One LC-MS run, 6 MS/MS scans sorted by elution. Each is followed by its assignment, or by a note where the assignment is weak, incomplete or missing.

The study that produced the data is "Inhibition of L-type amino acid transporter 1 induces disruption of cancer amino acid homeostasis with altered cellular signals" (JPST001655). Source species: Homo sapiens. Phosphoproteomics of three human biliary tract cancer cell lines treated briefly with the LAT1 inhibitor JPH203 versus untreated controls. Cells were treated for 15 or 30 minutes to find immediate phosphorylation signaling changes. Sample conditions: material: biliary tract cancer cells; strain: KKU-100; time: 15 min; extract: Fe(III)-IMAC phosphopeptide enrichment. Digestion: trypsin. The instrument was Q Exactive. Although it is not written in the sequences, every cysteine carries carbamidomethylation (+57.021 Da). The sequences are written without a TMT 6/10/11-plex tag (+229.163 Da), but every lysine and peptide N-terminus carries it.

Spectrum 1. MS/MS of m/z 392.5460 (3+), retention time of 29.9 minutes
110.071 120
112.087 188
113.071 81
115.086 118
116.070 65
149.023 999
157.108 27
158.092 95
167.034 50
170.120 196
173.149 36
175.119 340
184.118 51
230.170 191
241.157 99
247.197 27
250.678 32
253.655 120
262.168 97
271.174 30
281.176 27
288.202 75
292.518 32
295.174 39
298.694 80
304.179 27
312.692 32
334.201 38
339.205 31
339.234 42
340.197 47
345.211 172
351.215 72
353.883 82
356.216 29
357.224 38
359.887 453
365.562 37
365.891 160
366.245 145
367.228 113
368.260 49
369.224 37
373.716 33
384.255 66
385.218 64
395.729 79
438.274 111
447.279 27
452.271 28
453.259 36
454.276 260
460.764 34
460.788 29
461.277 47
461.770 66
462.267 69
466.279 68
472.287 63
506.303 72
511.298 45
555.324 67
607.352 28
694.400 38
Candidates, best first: {"HRTPS[Phospho]LR": 0.90, "HRT[Phospho]PSLR": 0.10}
Modifications: phosphorylation on S5
Formula: C44[13C]4H84N16[15N]O15P
Peak labels, taking the likeliest candidate:
110.071 120 imm. H
112.087 188 imm. R-NH3
113.071 81 ?
115.086 118 ?
116.070 65 ?
149.023 999 ?
157.108 27 y1-H2O
158.092 95 y1-NH3
167.034 50 ?
170.120 196 ?
173.149 36 ?
175.119 340 y1
184.118 51 b1 2+
230.170 191 cleaved tag
241.157 99 ?
247.197 27 ?
250.678 32 ?
253.655 120 b2-NH3 2+
262.168 97 b2 2+
271.174 30 y2-NH3
281.176 27 ?
288.202 75 y2
292.518 32 ?
295.174 39 ?
298.694 80 ?
304.179 27 b3-NH3 2+
312.692 32 b3 2+
334.201 38 ?
339.205 31 ?
339.234 42 a1
340.197 47 ?
345.211 172 ?
351.215 72 ?
353.883 82 ?
356.216 29 y6-H3PO4 2+
357.224 38 y3-H3PO4
359.887 453 p-H3PO4 3+
365.562 37 ?
365.891 160 ?
366.245 145 ?
367.228 113 b1
368.260 49 ?
369.224 37 ?
373.716 33 ?
384.255 66 ?
385.218 64 ?
395.729 79 b5-H3PO4 2+
438.274 111 ?
447.279 27 ?
452.271 28 b6-H3PO4 2+
453.259 36 ?
454.276 260 y4-H3PO4
460.764 34 ?
460.788 29 ?
461.277 47 ?
461.770 66 ?
462.267 69 ?
466.279 68 ?
472.287 63 ?
506.303 72 b2-NH3
511.298 45 ?
555.324 67 y5-H3PO4
607.352 28 b3-NH3
694.400 38 ?

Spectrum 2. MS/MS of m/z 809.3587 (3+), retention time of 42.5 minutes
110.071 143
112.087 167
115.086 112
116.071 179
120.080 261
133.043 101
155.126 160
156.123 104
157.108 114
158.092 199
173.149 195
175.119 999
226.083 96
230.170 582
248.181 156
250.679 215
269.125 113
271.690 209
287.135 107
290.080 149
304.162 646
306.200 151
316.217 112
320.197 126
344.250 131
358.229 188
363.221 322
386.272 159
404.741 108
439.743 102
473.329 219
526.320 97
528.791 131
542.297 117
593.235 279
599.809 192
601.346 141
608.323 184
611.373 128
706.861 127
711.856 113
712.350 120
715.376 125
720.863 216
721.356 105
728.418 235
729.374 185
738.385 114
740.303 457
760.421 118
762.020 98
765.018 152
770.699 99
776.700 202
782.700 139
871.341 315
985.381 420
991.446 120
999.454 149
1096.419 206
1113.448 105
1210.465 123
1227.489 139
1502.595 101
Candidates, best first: {"RRNS[Phospho]TSSTNQNMFCEER": 0.85, "RRNST[Phospho]SSTNQNMFCEER": 0.05}
Modifications: phosphorylation on S4
Formula: C89[13C]4H154N32[15N]O37PS2
Peak labels, taking the likeliest candidate:
110.071 143 ?
112.087 167 imm. R-NH3
115.086 112 ?
116.071 179 ?
120.080 261 imm. F
133.043 101 imm. C(cam)
155.126 160 ?
156.123 104 ?
157.108 114 y1-H2O
158.092 199 y1-NH3
173.149 195 ?
175.119 999 y1
226.083 96 ?
230.170 582 cleaved tag
248.181 156 ?
250.679 215 ?
269.125 113 ?
271.690 209 b2 2+
287.135 107 y2-NH3
290.080 149 internal-CE
304.162 646 y2
306.200 151 ?
316.217 112 ?
320.197 126 b3-NH3 2+
344.250 131 ?
358.229 188 ?
363.221 322 b4-H3PO4 2+
386.272 159 b1
404.741 108 ?
439.743 102 ?
473.329 219 ?
526.320 97 ?
528.791 131 ?
542.297 117 ?
593.235 279 y4
599.809 192 ?
601.346 141 ?
608.323 184 b9-H3PO4 2+
611.373 128 ?
706.861 127 ?
711.856 113 ?
712.350 120 ?
715.376 125 ?
720.863 216 ?
721.356 105 ?
728.418 235 ?
729.374 185 b11-H3PO4 2+
738.385 114 ?
740.303 457 y5
760.421 118 ?
762.020 98 ?
765.018 152 ?
770.699 99 ?
776.700 202 p-H3PO4 3+
782.700 139 ?
871.341 315 y6
985.381 420 y7
991.446 120 ?
999.454 149 ?
1096.419 206 y8-NH3
1113.448 105 y8
1210.465 123 y9-NH3
1227.489 139 y9
1502.595 101 y12

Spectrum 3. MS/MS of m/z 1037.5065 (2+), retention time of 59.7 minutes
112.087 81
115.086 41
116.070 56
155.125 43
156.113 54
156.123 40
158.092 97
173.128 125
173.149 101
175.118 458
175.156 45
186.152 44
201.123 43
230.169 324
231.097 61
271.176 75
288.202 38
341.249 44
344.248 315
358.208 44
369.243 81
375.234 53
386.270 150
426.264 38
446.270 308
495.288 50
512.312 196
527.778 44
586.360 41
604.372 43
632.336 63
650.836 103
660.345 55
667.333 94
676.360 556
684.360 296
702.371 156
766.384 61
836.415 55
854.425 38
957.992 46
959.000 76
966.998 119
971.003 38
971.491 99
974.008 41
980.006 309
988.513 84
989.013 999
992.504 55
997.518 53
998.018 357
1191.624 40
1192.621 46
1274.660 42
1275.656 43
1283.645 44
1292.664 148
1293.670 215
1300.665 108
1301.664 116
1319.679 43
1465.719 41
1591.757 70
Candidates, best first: {"RGS[Phospho]GDTSISIDTEASIR": 0.90, "RGSGDT[Phospho]SISIDTEASIR": 0.05}
Modifications: phosphorylation on S3
Formula: C78[13C]4H142N24[15N]O35P
Peak labels, taking the likeliest candidate:
112.087 81 imm. R-NH3
115.086 41 ?
116.070 56 ?
155.125 43 ?
156.113 54 ?
156.123 40 ?
158.092 97 y1-NH3
173.128 125 ?
173.149 101 ?
175.118 458 y1
175.156 45 ?
186.152 44 ?
201.123 43 ?
230.169 324 cleaved tag
231.097 61 ?
271.176 75 y2-NH3
288.202 38 y2
341.249 44 ?
344.248 315 ?
358.208 44 y3-NH3
369.243 81 ?
375.234 53 y3
386.270 150 b1
426.264 38 b2-NH3
446.270 308 y4
495.288 50 ?
512.312 196 b3-H3PO4
527.778 44 ?
586.360 41 ?
604.372 43 ?
632.336 63 ?
650.836 103 b11-H3PO4 2+
660.345 55 ?
667.333 94 ?
676.360 556 y6
684.360 296 b5-H3PO4
702.371 156 ?
766.384 61 ?
836.415 55 ?
854.425 38 ?
957.992 46 ?
959.000 76 ?
966.998 119 ?
971.003 38 ?
971.491 99 ?
974.008 41 ?
980.006 309 ?
988.513 84 p-H3PO4 2+
989.013 999 ?
992.504 55 ?
997.518 53 ?
998.018 357 ?
1191.624 40 y11
1192.621 46 y11 13C
1274.660 42 y12-H2O
1275.656 43 y12-H2O 13C
1283.645 44 ?
1292.664 148 y12
1293.670 215 y12 13C
1300.665 108 b11-H3PO4
1301.664 116 b11-H3PO4 13C
1319.679 43 ?
1465.719 41 ?
1591.757 70 ?

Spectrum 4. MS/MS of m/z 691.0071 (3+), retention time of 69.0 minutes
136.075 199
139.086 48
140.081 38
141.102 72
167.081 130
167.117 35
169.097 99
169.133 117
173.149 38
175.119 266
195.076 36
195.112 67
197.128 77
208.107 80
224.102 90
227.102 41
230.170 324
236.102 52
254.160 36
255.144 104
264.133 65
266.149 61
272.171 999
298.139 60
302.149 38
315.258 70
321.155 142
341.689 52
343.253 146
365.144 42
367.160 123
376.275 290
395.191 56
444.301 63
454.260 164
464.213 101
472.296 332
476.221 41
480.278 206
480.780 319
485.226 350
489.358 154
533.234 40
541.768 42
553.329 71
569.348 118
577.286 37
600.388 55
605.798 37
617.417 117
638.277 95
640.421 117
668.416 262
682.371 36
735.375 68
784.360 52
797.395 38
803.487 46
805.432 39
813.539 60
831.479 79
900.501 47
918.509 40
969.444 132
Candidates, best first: {"LEPVYSPPGS[Phospho]PPPGDPR": 0.95}
Modifications: phosphorylation on S10
Formula: C88[13C]4H141N21[15N]O30P
Peak labels:
136.075 199 imm. Y
139.086 48 ?
140.081 38 ?
141.102 72 ?
167.081 130 ?
167.117 35 ?
169.097 99 ?
169.133 117 ?
173.149 38 ?
175.119 266 y1
195.076 36 ?
195.112 67 ?
197.128 77 ?
208.107 80 ?
224.102 90 ?
227.102 41 ?
230.170 324 cleaved tag
236.102 52 ?
254.160 36 y2-H2O
255.144 104 y2-NH3
264.133 65 ?
266.149 61 ?
272.171 999 y2
298.139 60 ?
302.149 38 ?
315.258 70 a1
321.155 142 ?
341.689 52 ?
343.253 146 b1
365.144 42 ?
367.160 123 internal-PPGD
376.275 290 ?
395.191 56 ?
444.301 63 a2
454.260 164 ?
464.213 101 internal-PPPGD
472.296 332 b2
476.221 41 ?
480.278 206 ?
480.780 319 ?
485.226 350 ?
489.358 154 ?
533.234 40 ?
541.768 42 ?
553.329 71 ?
569.348 118 b3
577.286 37 ?
600.388 55 ?
605.798 37 ?
617.417 117 ?
638.277 95 ?
640.421 117 a4
668.416 262 b4
682.371 36 ?
735.375 68 y7
784.360 52 ?
797.395 38 ?
803.487 46 a5
805.432 39 ?
813.539 60 ?
831.479 79 b5
900.501 47 b6-H2O
918.509 40 b6
969.444 132 ?

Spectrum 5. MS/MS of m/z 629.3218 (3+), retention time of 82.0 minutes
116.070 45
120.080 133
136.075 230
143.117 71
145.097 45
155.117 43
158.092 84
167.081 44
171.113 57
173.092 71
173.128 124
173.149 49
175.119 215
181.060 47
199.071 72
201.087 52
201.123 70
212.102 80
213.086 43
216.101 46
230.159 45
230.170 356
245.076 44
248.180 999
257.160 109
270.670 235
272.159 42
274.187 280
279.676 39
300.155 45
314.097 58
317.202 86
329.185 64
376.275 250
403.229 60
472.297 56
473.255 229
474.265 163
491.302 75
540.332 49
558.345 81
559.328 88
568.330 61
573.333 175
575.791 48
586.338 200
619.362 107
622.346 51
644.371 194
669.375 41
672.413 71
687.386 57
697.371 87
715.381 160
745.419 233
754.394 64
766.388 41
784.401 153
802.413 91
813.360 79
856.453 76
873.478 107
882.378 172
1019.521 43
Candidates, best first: {"SSS[Phospho]LESLQTAVAEVR": 0.55, "SS[Phospho]SLESLQTAVAEVR": 0.40}
Peak labels, taking the likeliest candidate:
116.070 45 ?
120.080 133 ?
136.075 230 ?
143.117 71 ?
145.097 45 ?
155.117 43 ?
158.092 84 y1-NH3
167.081 44 ?
171.113 57 ?
173.092 71 ?
173.128 124 ?
173.149 49 ?
175.119 215 y1
181.060 47 ?
199.071 72 ?
201.087 52 ?
201.123 70 ?
212.102 80 ?
213.086 43 ?
216.101 46 ?
230.159 45 ?
230.170 356 cleaved tag
245.076 44 ?
248.180 999 ?
257.160 109 y2-NH3
270.670 235 ?
272.159 42 internal-TAV
274.187 280 y2
279.676 39 ?
300.155 45 internal-VAE
314.097 58 ?
317.202 86 b1
329.185 64 ?
376.275 250 ?
403.229 60 y3
472.297 56 ?
473.255 229 b3-H3PO4
474.265 163 y4
491.302 75 ?
540.332 49 ?
558.345 81 ?
559.328 88 ?
568.330 61 ?
573.333 175 y5
575.791 48 ?
586.338 200 b4-H3PO4
619.362 107 ?
622.346 51 ?
644.371 194 y6
669.375 41 ?
672.413 71 ?
687.386 57 ?
697.371 87 ?
715.381 160 b5-H3PO4
745.419 233 y7
754.394 64 ?
766.388 41 ?
784.401 153 ?
802.413 91 b6-H3PO4
813.360 79 b5
856.453 76 y8-NH3
873.478 107 y8
882.378 172 b6-H2O
1019.521 43 ?

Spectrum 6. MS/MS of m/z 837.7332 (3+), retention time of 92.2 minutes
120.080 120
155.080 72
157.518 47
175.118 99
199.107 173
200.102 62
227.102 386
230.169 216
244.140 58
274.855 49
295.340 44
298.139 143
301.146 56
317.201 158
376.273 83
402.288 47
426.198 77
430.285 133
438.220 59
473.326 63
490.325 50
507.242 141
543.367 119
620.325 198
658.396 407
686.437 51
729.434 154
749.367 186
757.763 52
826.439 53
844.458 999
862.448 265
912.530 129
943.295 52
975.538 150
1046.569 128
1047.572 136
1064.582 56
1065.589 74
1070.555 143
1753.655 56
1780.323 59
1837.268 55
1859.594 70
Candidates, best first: {"SILDADPEAQALLEIS[Phospho]GHS[Phospho]R": 0.99}
Modifications: phosphorylation on S16 and phosphorylation on S19
Formula: C98[13C]4H170N27[15N]O41P2
Peak labels:
120.080 120 ?
155.080 72 ?
157.518 47 ?
175.118 99 y1
199.107 173 internal-PE-CO
200.102 62 internal-AQ
227.102 386 internal-PE
230.169 216 cleaved tag
244.140 58 y2-H3PO4
274.855 49 ?
295.340 44 ?
298.139 143 internal-PEA
301.146 56 ?
317.201 158 b1
376.273 83 ?
402.288 47 a2
426.198 77 internal-PEAQ
430.285 133 b2
438.220 59 y4-H3PO4
473.326 63 ?
490.325 50 ?
507.242 141 ?
543.367 119 b3
620.325 198 ?
658.396 407 b4
686.437 51 ?
729.434 154 b5
749.367 186 ?
757.763 52 ?
826.439 53 ?
844.458 999 b6
862.448 265 ?
912.530 129 ?
943.295 52 ?
975.538 150 ?
1046.569 128 ?
1047.572 136 ?
1064.582 56 ?
1065.589 74 ?
1070.555 143 b8
1753.655 56 ?
1780.323 59 ?
1837.268 55 ?
1859.594 70 ?